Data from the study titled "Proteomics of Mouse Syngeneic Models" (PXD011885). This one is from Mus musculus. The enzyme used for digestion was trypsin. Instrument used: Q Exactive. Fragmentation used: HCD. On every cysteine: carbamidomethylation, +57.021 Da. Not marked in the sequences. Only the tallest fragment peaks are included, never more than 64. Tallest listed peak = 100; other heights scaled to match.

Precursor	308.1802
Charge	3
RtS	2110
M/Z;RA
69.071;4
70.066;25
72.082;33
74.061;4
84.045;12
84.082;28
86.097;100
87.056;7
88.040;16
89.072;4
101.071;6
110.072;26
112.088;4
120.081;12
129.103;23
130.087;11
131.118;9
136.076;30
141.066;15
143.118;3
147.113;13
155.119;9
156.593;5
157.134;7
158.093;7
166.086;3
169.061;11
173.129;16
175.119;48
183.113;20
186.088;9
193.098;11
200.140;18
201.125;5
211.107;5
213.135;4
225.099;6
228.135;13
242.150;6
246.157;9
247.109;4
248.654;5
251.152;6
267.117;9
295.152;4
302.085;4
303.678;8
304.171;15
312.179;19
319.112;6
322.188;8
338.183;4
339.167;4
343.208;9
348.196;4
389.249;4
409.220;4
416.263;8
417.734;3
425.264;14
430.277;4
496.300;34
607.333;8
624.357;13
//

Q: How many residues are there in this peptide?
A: Number of residues: 8.

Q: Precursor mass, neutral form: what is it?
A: Neutral mass = 3 × (m/z − 1.00728) = 921.519 Da.

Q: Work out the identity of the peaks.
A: Q-NH3 immonium 84.045, L/I immonium 86.097, N immonium 87.056, Q immonium 101.071, H immonium 110.072, R-NH3 immonium 112.088, y2 2+ 156.593, a2 158.093, b2-NH3 169.061, y1 175.119, b2 186.088, int NL-CO 200.140, y3 2+ 213.135, int NL 228.135, int LQ 242.150, y4 2+ 248.654, int LH 251.152, y2-NH3 295.152, y5-NH3 2+ 304.171, y2 312.179, int ALH 322.188, b4-H2O 409.220, y7-NH3 2+ 417.734, y3 425.264, y4 496.300, y5-NH3 607.333, y5 624.357

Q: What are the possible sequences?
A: ANLQALHR
ID confidence: almost certain

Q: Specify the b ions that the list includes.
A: b2.

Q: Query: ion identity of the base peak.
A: Ion: L/I immonium. m/z: 86.097. Corresponds to the immonium ion of leucine or isoleucine.

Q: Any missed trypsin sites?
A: No missed cleavages.

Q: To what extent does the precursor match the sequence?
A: The calculated value is m/z 308.1788, and the resulting error is +4.7 ppm.